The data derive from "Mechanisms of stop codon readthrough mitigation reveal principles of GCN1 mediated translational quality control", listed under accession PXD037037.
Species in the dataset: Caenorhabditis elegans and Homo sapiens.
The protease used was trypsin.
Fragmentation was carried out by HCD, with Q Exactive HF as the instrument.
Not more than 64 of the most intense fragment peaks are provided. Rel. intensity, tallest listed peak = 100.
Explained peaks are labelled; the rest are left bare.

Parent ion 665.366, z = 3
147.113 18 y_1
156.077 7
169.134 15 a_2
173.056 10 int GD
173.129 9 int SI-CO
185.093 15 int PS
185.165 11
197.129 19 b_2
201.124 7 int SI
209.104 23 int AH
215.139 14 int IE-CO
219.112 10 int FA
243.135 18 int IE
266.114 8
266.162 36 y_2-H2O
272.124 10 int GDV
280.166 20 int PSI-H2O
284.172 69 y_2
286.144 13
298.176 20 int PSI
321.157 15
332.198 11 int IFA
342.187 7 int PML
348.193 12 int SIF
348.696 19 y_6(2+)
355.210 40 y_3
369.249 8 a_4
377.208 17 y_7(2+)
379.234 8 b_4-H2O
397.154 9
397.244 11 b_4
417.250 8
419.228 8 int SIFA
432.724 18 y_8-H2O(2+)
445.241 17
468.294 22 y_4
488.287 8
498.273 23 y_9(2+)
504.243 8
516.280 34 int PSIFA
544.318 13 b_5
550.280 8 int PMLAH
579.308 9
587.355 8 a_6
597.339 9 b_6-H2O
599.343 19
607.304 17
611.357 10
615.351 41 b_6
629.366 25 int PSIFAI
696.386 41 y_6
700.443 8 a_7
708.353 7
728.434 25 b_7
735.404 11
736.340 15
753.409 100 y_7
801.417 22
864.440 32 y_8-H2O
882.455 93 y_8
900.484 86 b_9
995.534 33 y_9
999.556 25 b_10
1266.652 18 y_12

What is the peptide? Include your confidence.
VPSIFAIGDVIEGPMLAHK
Reliability: very likely
Not ruled out: PVSIFAIGDVIEGPMLAHK, long shot
The peaks leave doubt about the order of one residue pair.